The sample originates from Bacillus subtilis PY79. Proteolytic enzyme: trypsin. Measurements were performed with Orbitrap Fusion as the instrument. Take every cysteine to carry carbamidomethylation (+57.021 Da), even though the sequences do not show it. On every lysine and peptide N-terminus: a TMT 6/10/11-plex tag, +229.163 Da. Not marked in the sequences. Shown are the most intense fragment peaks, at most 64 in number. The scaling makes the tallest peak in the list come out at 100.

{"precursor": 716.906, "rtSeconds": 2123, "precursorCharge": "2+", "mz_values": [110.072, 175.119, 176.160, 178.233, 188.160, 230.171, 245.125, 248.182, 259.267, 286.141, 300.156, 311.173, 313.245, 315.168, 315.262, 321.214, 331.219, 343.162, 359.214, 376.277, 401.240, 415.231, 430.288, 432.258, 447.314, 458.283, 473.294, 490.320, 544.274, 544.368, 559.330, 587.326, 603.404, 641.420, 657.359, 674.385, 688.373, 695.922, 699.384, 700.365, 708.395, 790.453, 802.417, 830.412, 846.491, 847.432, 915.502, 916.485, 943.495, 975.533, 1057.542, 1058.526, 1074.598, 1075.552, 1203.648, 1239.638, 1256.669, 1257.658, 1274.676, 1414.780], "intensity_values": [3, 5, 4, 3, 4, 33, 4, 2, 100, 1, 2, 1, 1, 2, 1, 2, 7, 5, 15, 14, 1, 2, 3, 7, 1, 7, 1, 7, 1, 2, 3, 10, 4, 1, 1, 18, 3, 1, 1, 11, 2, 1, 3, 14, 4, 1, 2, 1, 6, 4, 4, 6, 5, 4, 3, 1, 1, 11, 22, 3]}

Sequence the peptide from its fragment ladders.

A neutral mass of 1431.797 Da follows from the precursor at m/z 716.906 with charge 2+.

y series, read from the C-terminus, beginning at water plus a proton (19.018):
y1 376.277: +357.259 = K(+229.16)
y2 490.320: +114.043 = N
y3 603.404: +113.084 = L/I
y5 846.491: +243.087 = perhaps D + Q, or E + N, or G + W (order unknown)
y6 975.533: +129.042 = E
y7 1074.598: +99.065 = V
From the final y ion to the whole peptide (MH+): 358.21 = E with the terminal +229.16

Start at 1.007 (a proton) and follow the b series from the N-terminus:
b1 359.214: +358.207 = E with the terminal +229.16
b2 458.283: +99.069 = V
b3 587.326: +129.043 = E
b5 830.412: +243.086 = perhaps D + Q, or E + N, or G + W (order unknown)
b6 943.495: +113.083 = L/I
b7 1057.542: +114.047 = N
Last b -> MH+ - H2O (whole peptide): 357.25 = K(+229.16)

These steps get as far as EVE<243.086>LNK, leaving the gaps open. Leu and Ile weigh the same, so both are written L.

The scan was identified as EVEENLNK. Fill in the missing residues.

243.086 = EN (calculated 243.086)
Total: 1431.798 Da calculated, 1431.797 Da from the precursor.

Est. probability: 99%
Fragment matches: 376.277 -> y1; 490.320 -> y2; 603.404 -> y3; 846.491 -> y5; 975.533 -> y6; 1074.598 -> y7; 359.214 -> b1; 458.283 -> b2; 587.326 -> b3; 830.412 -> b5; 943.495 -> b6; 1057.542 -> b7; 473.294 -> y2-NH3; 415.231 -> y5-NH3++; 331.219 -> a1; 430.288 -> a2; 559.330 -> a3; 802.417 -> a5; 915.502 -> a6; 708.395 -> precursor-NH3++; 230.171 -> intact tag